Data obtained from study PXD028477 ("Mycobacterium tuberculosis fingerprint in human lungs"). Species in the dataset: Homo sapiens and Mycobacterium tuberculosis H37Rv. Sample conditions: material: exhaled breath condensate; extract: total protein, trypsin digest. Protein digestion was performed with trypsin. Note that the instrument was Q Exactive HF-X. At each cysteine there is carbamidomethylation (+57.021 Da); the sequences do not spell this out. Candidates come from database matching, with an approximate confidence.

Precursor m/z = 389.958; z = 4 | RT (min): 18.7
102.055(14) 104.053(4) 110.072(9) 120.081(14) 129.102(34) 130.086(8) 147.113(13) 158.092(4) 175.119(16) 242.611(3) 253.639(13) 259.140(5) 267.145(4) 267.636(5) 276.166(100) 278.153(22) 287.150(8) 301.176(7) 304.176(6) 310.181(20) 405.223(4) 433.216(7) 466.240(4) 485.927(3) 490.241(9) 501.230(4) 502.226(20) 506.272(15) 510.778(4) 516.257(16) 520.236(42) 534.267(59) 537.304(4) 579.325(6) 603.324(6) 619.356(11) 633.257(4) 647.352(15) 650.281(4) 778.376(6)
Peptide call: TGTHGLLVKQEDMK (0.90)
Elemental formula: C66H113N19O22S
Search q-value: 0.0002
Measured neutral mass: 1555.803 Da
Stretches of unproven order: G2-V8, Q10-D12
Fragment assignments:
129.102,y1-18
278.153,y2
102.055,imm(E)
147.113,y1
110.072,imm(H)
130.086,y1-17
778.376,y6
104.053,imm(M)
650.281,y5
633.257,y5-17
485.927,y13^3+